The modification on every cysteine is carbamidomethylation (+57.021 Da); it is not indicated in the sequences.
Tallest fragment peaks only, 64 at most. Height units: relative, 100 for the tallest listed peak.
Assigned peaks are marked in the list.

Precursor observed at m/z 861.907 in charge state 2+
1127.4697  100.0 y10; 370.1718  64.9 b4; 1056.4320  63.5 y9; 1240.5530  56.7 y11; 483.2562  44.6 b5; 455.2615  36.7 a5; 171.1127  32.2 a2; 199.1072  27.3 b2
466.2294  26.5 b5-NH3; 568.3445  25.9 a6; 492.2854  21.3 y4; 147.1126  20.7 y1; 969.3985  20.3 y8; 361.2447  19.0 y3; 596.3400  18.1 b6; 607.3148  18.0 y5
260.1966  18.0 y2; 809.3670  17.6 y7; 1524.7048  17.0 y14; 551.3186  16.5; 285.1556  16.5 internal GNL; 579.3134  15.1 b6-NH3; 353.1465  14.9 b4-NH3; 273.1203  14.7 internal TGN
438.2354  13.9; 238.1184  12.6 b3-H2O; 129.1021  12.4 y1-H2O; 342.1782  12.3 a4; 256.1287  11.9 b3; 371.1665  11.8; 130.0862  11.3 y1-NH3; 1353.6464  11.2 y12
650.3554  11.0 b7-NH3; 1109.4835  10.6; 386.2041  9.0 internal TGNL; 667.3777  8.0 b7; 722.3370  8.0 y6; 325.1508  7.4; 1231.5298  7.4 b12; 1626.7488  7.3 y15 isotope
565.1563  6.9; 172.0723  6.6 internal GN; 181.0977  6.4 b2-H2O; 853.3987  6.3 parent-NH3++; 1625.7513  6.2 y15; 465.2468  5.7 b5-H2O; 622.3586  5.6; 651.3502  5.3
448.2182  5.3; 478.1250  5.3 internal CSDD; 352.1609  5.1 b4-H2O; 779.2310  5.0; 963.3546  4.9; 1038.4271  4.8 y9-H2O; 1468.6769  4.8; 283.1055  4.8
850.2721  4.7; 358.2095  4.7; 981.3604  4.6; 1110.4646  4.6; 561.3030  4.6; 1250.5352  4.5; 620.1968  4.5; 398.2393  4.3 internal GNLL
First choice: PTGNLLASCSDDMTLK, confident
Modifications: only the fixed ones; Monoisotopic mass: 1721.7964 Da; Bonds covered: 15 of 15; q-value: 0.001; Protein: F-box-like/WD repeat-containing protein TBL1XR1 (Tbl1xr1, Q8BHJ5); Location: 359-374; Species: Mus musculus; Measured neutral mass: 1721.799 Da

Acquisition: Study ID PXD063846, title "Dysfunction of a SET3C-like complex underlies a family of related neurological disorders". Sampled organism(s): Mus musculus. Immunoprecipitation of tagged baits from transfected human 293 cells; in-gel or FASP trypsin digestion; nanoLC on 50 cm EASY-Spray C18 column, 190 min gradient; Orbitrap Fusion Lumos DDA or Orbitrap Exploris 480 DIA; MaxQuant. The sample: strain: Flp-In T-REx 293; material: cells; genotype: TBLR1 knockout; treatment: bait: wild-type TBLR1-mCherry. For digestion, trypsin was used. Fragmentation was carried out by HCD.